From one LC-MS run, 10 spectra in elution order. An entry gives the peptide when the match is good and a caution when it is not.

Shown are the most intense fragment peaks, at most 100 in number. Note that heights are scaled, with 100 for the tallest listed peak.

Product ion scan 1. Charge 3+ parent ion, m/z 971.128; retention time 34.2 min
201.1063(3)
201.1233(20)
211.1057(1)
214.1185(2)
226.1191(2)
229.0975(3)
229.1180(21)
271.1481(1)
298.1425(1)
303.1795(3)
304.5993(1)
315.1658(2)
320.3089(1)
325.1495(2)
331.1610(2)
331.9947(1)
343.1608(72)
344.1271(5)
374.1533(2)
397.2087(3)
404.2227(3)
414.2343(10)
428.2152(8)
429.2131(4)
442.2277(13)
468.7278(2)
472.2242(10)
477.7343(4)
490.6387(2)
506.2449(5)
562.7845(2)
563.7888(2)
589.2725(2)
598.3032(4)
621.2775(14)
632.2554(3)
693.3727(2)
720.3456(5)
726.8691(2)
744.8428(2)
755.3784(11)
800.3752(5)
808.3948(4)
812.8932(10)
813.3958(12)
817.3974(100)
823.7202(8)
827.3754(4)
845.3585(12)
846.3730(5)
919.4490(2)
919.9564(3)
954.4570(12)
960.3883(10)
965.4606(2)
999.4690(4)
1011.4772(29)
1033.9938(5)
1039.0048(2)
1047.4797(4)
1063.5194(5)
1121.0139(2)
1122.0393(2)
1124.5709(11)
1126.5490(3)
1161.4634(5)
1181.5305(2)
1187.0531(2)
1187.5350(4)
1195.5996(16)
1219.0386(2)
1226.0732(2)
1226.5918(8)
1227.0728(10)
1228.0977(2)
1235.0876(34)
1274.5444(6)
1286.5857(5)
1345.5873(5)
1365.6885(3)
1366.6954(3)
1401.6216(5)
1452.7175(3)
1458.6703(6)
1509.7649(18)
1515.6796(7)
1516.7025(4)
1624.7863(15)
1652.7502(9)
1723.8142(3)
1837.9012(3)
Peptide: DLNVPMDKC[+57.0215]NVN[+0.9840]GSGIALGHPVGC[+57.0215]TGAR isolated at M+1, 90%
Chemical formula: C119H196N38O41S3 | Protein match: Acetyl-CoA acetyltransferase (HMP0721_1667, E6MHW2) | Taxon: Pseudoramibacter alactolyticus
Ions assigned: 303.18 [y3], 404.22 [y4], 621.28 [y6], 720.35 [y7], 817.40 [y8], 954.46 [y9], 477.73 [y9(2+)], 1011.48 [y10], 506.24 [y10(2+)], 1124.57 [y11], 562.78 [y11(2+)], 1195.60 [y12], 598.30 [y12(2+)], 1365.69 [y14], 1452.72 [y15], 726.87 [y15(2+)], 1509.76 [y16], 755.38 [y16(2+)], 1624.79 [y17], 812.89 [y17(2+)], 1837.90 [y19], 919.45 [y19(2+)], 999.47 [y20(2+)], 1063.52 [y21(2+)], 1121.01 [y22(2+)], 1235.09 [y24(2+)], 229.12 [b2], 343.16 [b3], 442.23 [b4], 1187.54 [b10], 1286.59 [b11], 1401.62 [b12], 1047.48 [b20(2+)], 800.38 [y8-17], 468.73 [y9-18(2+)], 1226.07 [y24-18(2+)], 211.11 [b2-18], 325.15 [b3-18], 201.12 [a2], 315.17 [a3], 414.23 [a4], 214.12 [int NV], 344.13 [int PMD], 472.22 [int PMDK], 632.26 [int PMDKC[+57.0215]], 813.40 [y17(2+) isotope], 919.96 [y19(2+) isotope], 1366.70 [y14 isotope]

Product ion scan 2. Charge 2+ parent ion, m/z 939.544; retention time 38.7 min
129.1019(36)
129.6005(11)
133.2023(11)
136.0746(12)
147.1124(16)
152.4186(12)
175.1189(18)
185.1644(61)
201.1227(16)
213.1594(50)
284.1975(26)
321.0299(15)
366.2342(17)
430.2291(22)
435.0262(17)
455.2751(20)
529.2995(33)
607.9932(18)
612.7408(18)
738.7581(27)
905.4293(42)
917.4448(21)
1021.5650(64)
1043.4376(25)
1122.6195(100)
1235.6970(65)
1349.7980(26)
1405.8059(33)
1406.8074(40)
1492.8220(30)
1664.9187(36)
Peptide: VIATSGLLTGYAGGVEIKK isolated at M+1, 99%
Chemical formula: C85H145N21O26 | Protein match: Methylated-DNA--protein-cysteine methyltransferase (HMP0721_1878, E6MIP3) | Taxon: Pseudoramibacter alactolyticus
Ions assigned: 147.11 [y1], 1021.57 [y10], 1122.62 [y11], 1235.70 [y12], 1405.81 [y14], 1492.82 [y15], 1664.92 [y17], 213.16 [b2], 284.20 [b3], 529.30 [b6], 129.10 [y1-18], 185.16 [a2], 136.07 [imm(Y)], 1406.81 [y14 isotope]

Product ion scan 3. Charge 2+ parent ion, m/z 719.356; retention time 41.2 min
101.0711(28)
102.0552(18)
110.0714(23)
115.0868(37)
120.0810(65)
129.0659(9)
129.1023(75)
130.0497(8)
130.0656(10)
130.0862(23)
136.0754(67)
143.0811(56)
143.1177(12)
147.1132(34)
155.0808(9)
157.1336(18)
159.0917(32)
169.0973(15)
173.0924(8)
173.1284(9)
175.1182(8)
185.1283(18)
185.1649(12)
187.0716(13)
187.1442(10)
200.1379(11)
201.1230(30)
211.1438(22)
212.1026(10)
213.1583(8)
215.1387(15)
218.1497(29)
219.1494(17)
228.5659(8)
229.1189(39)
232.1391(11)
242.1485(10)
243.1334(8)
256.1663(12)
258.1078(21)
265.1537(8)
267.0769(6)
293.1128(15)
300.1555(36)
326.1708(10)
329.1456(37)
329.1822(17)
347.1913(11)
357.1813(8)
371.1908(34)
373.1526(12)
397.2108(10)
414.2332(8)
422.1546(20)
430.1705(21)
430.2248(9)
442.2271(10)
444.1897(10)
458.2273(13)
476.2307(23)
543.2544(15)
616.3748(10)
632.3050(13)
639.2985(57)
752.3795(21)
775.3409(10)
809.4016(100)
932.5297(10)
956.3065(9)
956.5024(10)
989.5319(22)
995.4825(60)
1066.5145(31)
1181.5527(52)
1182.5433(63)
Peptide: AAIDAWGIYEEAK isolated at M+1, 99%
Chemical formula: C66H97N15O21 | Protein match: Ribulose bisphosphate carboxylase large chain, catalytic domain protein (HMP0721_2207, E6MJM2) | Taxon: Pseudoramibacter alactolyticus
Ions assigned: 147.11 [y1], 218.15 [y2], 347.19 [y3], 476.23 [y4], 639.30 [y5], 752.38 [y6], 809.40 [y7], 995.48 [y8], 1066.51 [y9], 1181.55 [y10], 143.08 [b2], 256.17 [b3], 371.19 [b4], 442.23 [b5], 129.10 [y1-18], 130.09 [y1-17], 200.14 [y2-18], 201.12 [y2-17], 329.18 [y3-18], 458.23 [y4-18], 115.09 [a2], 414.23 [a5], 157.13 [int AI-28], 185.13 [int AI], 187.07 [int DA], 229.12 [int ID], 293.11 [int YE], 300.16 [int AID], 373.15 [int DAW], 422.15 [int YEE], 430.17 [int DAWG], 102.06 [imm(E)], 136.08 [imm(Y)], 159.09 [imm(W)]

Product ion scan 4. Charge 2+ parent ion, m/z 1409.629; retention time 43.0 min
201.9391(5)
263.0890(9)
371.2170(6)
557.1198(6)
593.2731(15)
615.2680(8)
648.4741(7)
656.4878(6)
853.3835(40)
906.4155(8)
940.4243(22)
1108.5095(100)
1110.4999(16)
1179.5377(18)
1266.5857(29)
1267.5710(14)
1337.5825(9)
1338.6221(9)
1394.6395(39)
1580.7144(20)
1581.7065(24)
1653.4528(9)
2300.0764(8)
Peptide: MMIANATGC[+57.0215]SSIWGASAPASPYC[+57.0215]TNAK isolated at M+1, 85% / none of these, 15%
Chemical formula: C118H185N33O39S4 | Protein match: Pyruvate:ferredoxin oxidoreductase (nifJ, E6MEU9) | Taxon: Pseudoramibacter alactolyticus
Ions assigned: 593.27 [y5], 853.38 [y7], 940.42 [y8], 1108.51 [y10], 1179.54 [y11], 1266.59 [y12], 1394.64 [y14], 1580.71 [y15], 263.09 [b2], 615.27 [b6-17], 1581.71 [y15 isotope]

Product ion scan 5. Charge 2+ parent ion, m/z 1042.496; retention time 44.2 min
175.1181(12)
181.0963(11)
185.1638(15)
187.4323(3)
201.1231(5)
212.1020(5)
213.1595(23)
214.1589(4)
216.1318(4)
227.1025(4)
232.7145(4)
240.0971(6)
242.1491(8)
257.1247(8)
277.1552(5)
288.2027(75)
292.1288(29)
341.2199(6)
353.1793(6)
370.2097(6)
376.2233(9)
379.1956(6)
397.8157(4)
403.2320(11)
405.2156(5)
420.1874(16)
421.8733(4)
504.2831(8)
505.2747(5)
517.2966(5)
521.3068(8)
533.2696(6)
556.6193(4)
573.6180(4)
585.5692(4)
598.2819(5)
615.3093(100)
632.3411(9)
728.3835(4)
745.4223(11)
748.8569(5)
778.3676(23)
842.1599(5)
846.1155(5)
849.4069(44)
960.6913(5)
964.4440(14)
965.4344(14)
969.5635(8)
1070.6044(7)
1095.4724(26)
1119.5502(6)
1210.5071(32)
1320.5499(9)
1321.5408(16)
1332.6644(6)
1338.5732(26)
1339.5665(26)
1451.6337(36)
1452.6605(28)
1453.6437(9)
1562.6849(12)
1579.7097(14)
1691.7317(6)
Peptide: VLYQQLQDMDAYPDDIR isolated at M+1, 99%
Chemical formula: C91H139N23O31S | Protein match: Flavin reductase like domain-containing protein (HMP0721_0108, E6MDM6) | Taxon: Pseudoramibacter alactolyticus
Ions assigned: 175.12 [y1], 288.20 [y2], 403.23 [y3], 615.31 [y5], 778.37 [y6], 849.41 [y7], 964.44 [y8], 1095.47 [y9], 1210.51 [y10], 1338.57 [y11], 1451.63 [y12], 1579.71 [y13], 213.16 [b2], 376.22 [b3], 504.28 [b4], 632.34 [b5], 745.42 [b6], 1119.55 [b9], 598.28 [y5-17], 1320.55 [y11-18], 1321.54 [y11-17], 1562.68 [y13-17], 728.38 [b6-17], 185.16 [a2], 242.15 [int QL], 257.12 [int QQ], 277.16 [int LY], 292.13 [int YQ], 370.21 [int QQL], 405.22 [int LYQ], 420.19 [int YQQ], 533.27 [int LYQQ], 1339.57 [y11 isotope]

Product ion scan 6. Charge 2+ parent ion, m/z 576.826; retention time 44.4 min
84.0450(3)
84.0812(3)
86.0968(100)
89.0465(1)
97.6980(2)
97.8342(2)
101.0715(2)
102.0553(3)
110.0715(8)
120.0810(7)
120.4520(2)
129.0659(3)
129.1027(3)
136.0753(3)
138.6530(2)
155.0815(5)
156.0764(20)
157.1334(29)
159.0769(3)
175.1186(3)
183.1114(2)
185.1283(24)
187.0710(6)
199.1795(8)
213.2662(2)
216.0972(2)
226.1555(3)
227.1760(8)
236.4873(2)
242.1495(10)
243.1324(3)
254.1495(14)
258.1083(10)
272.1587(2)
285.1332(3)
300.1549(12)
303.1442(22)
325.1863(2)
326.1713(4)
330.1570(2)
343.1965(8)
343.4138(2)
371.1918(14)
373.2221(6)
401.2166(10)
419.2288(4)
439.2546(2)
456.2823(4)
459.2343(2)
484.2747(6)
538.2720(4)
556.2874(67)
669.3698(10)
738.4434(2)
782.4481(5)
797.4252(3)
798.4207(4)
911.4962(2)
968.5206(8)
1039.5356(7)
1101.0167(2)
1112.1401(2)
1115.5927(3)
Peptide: IAGELLPGVFH, 99%
Chemical formula: C55H85N13O14 | Protein match: Pyruvate:ferredoxin oxidoreductase (nifJ, E6MEU9) | Taxon: Pseudoramibacter alactolyticus | Termini: one end was not made by the enzyme
Ions assigned: 156.08 [y1], 303.14 [y2], 459.23 [y4], 556.29 [y5], 669.37 [y6], 782.45 [y7], 911.50 [y8], 968.52 [y9], 185.13 [b2], 242.15 [b3], 371.19 [b4], 484.27 [b5], 285.13 [y2-18], 157.13 [a2], 343.20 [a4], 456.28 [a5], 101.07 [int AG-28], 129.07 [int AG], 155.08 [int PG], 159.08 [int GE-28], 187.07 [int GE], 199.18 [int LL-28], 227.18 [int LL], 243.13 [int EL], 254.15 [int PGV], 258.11 [int AGE], 300.15 [int GEL], 401.22 [int PGVF], 84.05 [imm(E-18)], 86.10 [imm(L/I)], 102.06 [imm(E)], 110.07 [imm(H)], 120.08 [imm(F)]

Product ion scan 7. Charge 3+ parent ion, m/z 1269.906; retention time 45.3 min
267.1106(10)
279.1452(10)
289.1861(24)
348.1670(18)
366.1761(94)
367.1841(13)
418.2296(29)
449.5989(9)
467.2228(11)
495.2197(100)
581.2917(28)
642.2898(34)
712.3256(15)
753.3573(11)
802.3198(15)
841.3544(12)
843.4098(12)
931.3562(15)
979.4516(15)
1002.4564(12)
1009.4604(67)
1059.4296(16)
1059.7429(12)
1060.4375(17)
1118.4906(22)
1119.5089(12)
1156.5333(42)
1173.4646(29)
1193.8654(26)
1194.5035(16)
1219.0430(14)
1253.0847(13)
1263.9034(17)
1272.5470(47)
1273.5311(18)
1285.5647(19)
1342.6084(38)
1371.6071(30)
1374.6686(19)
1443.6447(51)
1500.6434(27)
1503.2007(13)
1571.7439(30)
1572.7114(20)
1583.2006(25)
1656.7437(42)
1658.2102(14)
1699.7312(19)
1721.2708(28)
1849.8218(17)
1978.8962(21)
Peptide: DIHEFC[+57.0215]EQNVVEQ[+0.9840]AKEYDKTGEFPAEMYEAAK isolated at M+1, 65% / DIHEFC[+57.0215]EQNVVEQAKEYDKTGEFPAEMYEAAK isolated at M+2, 25%
Protein match: Acyl-CoA dehydrogenase, C-terminal domain protein (HMP0721_1528, E6MHP3) | Taxon: Pseudoramibacter alactolyticus
Ions assigned (top candidate): 289.19 [y3], 418.23 [y4], 581.29 [y5], 712.33 [y6], 1009.46 [y9], 1156.53 [y10], 1285.56 [y11], 1342.61 [y12], 1443.64 [y13], 1571.74 [y14], 1849.82 [y16], 1978.90 [y17], 1503.20 [y26(2+)], 1583.20 [y27(2+)], 1656.74 [y28(2+)], 1721.27 [y29(2+)], 366.18 [b3], 495.22 [b4], 642.29 [b5], 802.32 [b6], 931.36 [b7], 1059.43 [b8], 1173.46 [b9], 1272.55 [b10], 1371.61 [b11], 1500.64 [b12], 979.45 [b16(2+)], 1118.49 [b18(2+)], 348.17 [b3-18], 467.22 [a4], 1263.90 [parent-17(3+)], 267.11 [int HE], 1060.44 [b8 isotope]

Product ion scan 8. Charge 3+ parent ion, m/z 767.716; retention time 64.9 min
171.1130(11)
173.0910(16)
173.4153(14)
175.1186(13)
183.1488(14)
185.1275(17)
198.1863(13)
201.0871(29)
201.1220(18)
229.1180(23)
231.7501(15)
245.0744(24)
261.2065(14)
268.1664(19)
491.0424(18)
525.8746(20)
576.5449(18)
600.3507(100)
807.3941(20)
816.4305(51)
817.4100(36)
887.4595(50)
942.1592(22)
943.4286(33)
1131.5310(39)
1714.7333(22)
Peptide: EAINGQMQAILDEATDPWGIK isolated at M+1, 90%
Chemical formula: C100H158N26O34S | Protein match: SPFH/Band 7/PHB domain protein (HMP0721_1472, E6MHI7) | Taxon: Pseudoramibacter alactolyticus
Ions assigned: 600.35 [y5], 816.43 [y7], 887.46 [y8], 1131.53 [y10], 201.09 [b2], 943.43 [b9], 173.09 [a2], 171.11 [int GI], 185.13 [int AI], 201.12 [int LD-28], 229.12 [int LD], 245.07 [int DE]

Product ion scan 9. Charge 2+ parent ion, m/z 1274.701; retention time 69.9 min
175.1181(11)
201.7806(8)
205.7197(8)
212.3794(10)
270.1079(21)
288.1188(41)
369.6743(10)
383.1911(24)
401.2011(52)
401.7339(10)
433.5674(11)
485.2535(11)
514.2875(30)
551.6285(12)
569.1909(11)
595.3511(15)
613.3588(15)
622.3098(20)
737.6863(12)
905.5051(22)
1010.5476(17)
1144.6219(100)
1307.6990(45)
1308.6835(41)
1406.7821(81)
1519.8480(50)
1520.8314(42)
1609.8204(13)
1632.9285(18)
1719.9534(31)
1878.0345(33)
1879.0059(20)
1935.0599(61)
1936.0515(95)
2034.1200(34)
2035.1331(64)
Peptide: ADTLIVGGTSLIVYPAAGLIHYFR isolated at M+1, 99%
Chemical formula: C120H187N29O32 | Protein match: NAD-dependent protein deacetylase (cobB, E6MGV3) | Taxon: Pseudoramibacter alactolyticus
Ions assigned: 175.12 [y1], 485.25 [y3], 622.31 [y4], 905.51 [y7], 1144.62 [y10], 1307.70 [y11], 1406.78 [y12], 1519.85 [y13], 1632.93 [y14], 1719.95 [y15], 1878.03 [y17], 1935.06 [y18], 2034.12 [y19], 288.12 [b3], 401.20 [b4], 514.29 [b5], 613.36 [b6], 270.11 [b3-18], 383.19 [b4-18], 595.35 [b6-18], 1010.55 [b11-18], 1936.05 [y18 isotope], 2035.13 [y19 isotope]

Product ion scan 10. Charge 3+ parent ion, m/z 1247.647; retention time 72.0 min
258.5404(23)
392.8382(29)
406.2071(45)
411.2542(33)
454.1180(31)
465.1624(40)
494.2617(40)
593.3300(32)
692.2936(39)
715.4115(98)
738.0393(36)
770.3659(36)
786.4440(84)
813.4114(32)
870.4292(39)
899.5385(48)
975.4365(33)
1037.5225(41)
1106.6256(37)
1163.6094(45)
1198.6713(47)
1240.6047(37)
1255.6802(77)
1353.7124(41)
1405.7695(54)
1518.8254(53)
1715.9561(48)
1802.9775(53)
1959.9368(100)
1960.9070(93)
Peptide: AAVDAGVDAVVSGAGIP[+15.9949]LSLPEYAEDGPAMIAPIVSSGR isolated at M+2, 80% / AAVDAGVDAVVSGAGIPLSLP[+15.9949]EYAEDGPAMIAPIVSSGR isolated at M+2, 10%
Protein match: Probable nitronate monooxygenase (HMP0721_1893, E6MIQ8) | Taxon: Pseudoramibacter alactolyticus
Ions assigned (top candidate): 406.21 [y4], 715.41 [y7], 786.44 [y8], 899.54 [y9], 1198.67 [y12], 1255.68 [y13], 1959.94 [y19], 770.37 [b9], 1240.60 [b15], 1353.71 [b16], 1037.52 [b12-18]

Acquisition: Species in the dataset: Anaerostipes caccae and Pseudoramibacter alactolyticus. Proteomics of the chain-elongating bacteria Pseudoramibacter alactolyticus and Anaerostipes caccae grown on lactate with added acetate. For P. alactolyticus, the effect of leaving out acetate on the soluble proteome was also tested by comparing cultures grown on lactate with and without acetate. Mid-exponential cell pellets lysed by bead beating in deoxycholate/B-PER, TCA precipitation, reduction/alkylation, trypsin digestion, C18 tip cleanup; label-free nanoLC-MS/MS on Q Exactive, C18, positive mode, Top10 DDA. Sample details: material: cells; time: mid-exponential phase. Proteins were digested with trypsin. The fragmentation method was HCD, and the measurements were made on Q Exactive.